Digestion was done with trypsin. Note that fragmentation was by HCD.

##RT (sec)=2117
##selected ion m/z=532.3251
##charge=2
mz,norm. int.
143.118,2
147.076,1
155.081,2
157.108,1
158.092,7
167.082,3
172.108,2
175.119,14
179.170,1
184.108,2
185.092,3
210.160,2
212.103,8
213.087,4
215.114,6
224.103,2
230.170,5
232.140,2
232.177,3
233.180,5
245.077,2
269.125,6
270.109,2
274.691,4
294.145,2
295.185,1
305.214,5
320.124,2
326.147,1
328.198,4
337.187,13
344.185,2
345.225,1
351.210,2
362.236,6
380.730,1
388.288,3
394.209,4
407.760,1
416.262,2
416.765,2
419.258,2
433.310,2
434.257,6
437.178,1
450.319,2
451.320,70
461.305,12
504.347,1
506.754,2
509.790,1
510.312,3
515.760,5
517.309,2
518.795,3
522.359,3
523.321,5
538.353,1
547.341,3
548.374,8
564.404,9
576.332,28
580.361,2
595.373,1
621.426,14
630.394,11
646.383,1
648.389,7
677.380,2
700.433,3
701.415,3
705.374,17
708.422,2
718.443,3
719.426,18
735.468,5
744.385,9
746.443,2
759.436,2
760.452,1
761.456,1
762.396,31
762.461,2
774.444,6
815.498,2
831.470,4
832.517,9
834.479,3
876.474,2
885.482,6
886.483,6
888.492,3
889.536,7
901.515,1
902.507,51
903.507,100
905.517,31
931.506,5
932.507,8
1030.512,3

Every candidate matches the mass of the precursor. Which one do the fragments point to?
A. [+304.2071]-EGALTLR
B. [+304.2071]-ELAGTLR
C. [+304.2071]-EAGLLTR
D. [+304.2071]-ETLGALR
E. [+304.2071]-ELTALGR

Answer: E ([+304.2071]-ELTALGR).

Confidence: 0.99
Peak assignments: 157.108: y1-H2O; 158.092: y1-NH3; 175.119: y1; 215.114: y2-NH3; 232.140: y2; 305.214: tag ion; 328.198: y3-NH3; 345.225: y3; 416.262: y4; 434.257: b1; 517.309: y5; 523.321: precursor-H2O(2+); 547.341: b2; 630.394: y6; 648.389: b3; 701.415: b4-H2O; 719.426: b4; 832.517: b5; 889.536: b6